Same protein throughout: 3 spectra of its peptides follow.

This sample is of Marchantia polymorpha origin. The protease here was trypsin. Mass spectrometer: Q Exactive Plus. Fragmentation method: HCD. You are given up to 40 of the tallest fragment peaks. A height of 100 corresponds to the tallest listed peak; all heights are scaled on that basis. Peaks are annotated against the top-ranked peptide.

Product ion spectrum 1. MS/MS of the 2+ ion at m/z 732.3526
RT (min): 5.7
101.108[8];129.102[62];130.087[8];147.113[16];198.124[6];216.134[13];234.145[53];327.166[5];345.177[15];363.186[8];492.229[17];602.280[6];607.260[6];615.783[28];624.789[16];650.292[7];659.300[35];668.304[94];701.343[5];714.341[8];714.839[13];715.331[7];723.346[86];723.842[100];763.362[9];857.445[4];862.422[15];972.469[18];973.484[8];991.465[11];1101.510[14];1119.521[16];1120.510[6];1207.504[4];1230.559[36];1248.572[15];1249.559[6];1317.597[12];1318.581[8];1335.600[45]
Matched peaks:
ion	m/z
y1 +K	147.113
y2 +S	234.145
y3 +E	363.186
y4 +E	492.229
y5 +D	607.260
y6 +R	763.362
y7 +V	862.422
y8 +E	991.465
y9 +Q	1119.521
y10 +E	1248.572
y10++	624.789
y11 +S	1335.600
y11++	668.304
b2 +KS	216.134
b3 +E	345.177
b5 +QE	602.280
b6 +V	701.343
b7 +R	857.445
b8 +D	972.469
b9 +E	1101.510
b10 +E	1230.559
b10++	615.783
b11 +S	1317.597
b11++	659.300
y1-H2O	129.102
y1-NH3	130.087
y11-NH3	1318.581
b2-H2O	198.124
b3-H2O	327.166
b11-H2O++	650.292
a1	101.108
precursor-H2O++	723.346
precursor-NH3++	723.842
ID: KSEQEVRDEESK [99%]

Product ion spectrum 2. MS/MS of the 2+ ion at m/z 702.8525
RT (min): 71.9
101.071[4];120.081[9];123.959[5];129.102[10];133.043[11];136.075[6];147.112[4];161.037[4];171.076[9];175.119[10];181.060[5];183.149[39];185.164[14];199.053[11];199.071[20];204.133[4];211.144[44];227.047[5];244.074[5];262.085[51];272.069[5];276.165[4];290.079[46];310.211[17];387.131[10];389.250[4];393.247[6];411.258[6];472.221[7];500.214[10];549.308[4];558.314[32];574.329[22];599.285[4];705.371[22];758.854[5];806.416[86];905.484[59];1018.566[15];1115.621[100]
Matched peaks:
ion	m/z
y1 +R	175.119
y2 +T	276.165
y3 +I	389.250
y5 +GQ	574.329
y6 +M	705.371
y7 +T	806.416
y8 +V	905.484
y9 +L	1018.566
y10 +P	1115.621
y10++	558.314
b2 +C[+57.0215]E	290.079
b3 +P	387.131
b4 +L	500.214
b5 +V	599.285
y10-H2O++	549.308
b2-H2O	272.069
a1	133.043
a2	262.085
a4	472.221
internal-PL-CO	183.149
internal-PL	211.144
internal-PLV	310.211
internal-PLVT	411.258
imm. Q	101.071
ID: C[+57.0215]EPLVTMGQITR [99%]

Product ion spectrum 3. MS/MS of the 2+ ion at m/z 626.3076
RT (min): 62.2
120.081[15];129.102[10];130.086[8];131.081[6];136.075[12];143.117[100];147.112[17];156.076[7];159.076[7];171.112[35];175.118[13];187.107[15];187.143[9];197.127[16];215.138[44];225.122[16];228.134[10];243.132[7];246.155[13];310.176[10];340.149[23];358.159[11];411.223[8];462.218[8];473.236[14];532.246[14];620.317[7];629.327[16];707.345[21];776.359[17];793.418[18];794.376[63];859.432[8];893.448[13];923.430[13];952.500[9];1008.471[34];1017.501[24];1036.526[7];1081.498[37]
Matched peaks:
ion	m/z
y1 +K	147.112
y2 +Y	310.176
y3 +Y	473.236
y5 +GV	629.327
y6 +M[+15.9949]	776.359
y7 +F	923.430
y7++	462.218
y9 +GT	1081.498
b2 +AV	171.112
b3 +G	228.134
y1-H2O	129.102
y1-NH3	130.086
y7-CH4SO	859.432
y9-CH4SO	1017.501
y9-H2O++	532.246
a2	143.117
internal-GT-CO	131.081
internal-GT	159.076
imm. F	120.081
imm. Y	136.075
ID: AVGTFM[+15.9949]GVYYK [99%]

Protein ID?
Delta(24)-sterol reductase (AXG93_3544s1030, A0A176VRE0).

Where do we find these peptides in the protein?
CEPLVTMGQITR (129-140), AVGTFMGVYYK (526-536), KSEQEVRDEESK (542-553).

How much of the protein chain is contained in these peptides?
6% of the protein: 35 of 568 residues.